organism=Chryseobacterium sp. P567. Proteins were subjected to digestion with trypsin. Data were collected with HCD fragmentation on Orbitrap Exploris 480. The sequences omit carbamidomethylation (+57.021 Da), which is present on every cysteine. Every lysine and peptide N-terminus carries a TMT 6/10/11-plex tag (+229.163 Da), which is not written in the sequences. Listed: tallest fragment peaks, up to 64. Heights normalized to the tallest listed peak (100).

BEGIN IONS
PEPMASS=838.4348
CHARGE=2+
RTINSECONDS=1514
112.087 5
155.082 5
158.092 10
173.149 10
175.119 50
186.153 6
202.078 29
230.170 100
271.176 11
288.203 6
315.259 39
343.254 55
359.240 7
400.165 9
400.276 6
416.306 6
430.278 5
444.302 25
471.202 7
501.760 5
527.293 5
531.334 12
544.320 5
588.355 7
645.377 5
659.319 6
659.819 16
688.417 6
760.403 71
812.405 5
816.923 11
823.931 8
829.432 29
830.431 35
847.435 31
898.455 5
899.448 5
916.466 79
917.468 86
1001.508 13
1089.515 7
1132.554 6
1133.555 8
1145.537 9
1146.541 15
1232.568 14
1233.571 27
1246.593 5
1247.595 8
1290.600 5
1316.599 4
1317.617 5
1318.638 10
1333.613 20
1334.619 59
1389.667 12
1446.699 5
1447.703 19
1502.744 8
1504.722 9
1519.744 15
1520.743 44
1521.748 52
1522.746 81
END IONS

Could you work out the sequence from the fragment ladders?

Charge 2+ and m/z 838.4348 put the neutral mass of the precursor at 1674.855 Da.

The y series goes from the C-terminus, and its starting value is water plus a proton (19.018):
y1 175.119: +156.101 = R
y2 288.203: +113.084 = L/I
y3 359.240: +71.037 = A
y4 430.278: +71.038 = A
y5 544.320: +114.042 = N
y(n) 829.432: +285.112 = an open gap
y(n) 916.466: +87.034 = S
y(n) 1145.537: +229.071 = a gap that could be D + N
y(n) 1232.568: +87.031 = S
y(n) 1333.613: +101.045 = T
Mass difference, last y ion to MH+: 342.25 = L/I with the terminal +229.16

With a proton (1.007) as the starting point, the b ladder from the N-terminus reads:
b1 343.254: +342.247 = L/I with the terminal +229.16
b2 444.302: +101.048 = T
b3 531.334: +87.032 = S
b4 588.355: +57.021 = G
b5 645.377: +57.022 = G
b6 760.403: +115.026 = D
b7 847.435: +87.032 = S
b9 1001.508: +154.073 = a gap that could be G + P
b10 1132.554: +131.046 = M
b11 1246.593: +114.039 = N

Combined: LTSGGDS(154.073 Da)MNAALR. These steps give only the mass of each gap. L is written for L/I.

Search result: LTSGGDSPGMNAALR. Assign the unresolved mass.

PG accounts for the 154.073 gap (calc. 154.074).
Its calculated mass is 1674.856 Da, and the precursor gives 1674.855.

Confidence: confident, 99%
Peak labels:
mz,ion
175.119,y1+
288.203,y2+
359.240,y3+
430.278,y4+
544.320,y5+
829.432,y8+
916.466,y9+
1145.537,y12+
1232.568,y13+
1333.613,y14+
343.254,b1+
444.302,b2+
531.334,b3+
588.355,b4+
645.377,b5+
760.403,b6+
847.435,b7+
1001.508,b9+
1132.554,b10+
1246.593,b11+
158.092,y1-NH3+
271.176,y2-NH3+
527.293,y5-NH3+
812.405,y8-NH3+
898.455,y9-H2O+
899.448,y9-NH3+
1316.599,y14-NH3+
315.259,a1+
416.306,a2+
155.082,PG internal
400.165,PGMN internal
471.202,PGMNA internal
112.087,imm R-NH3
230.170,intact tag
917.468,y9+ isotope
1133.555,b10+ isotope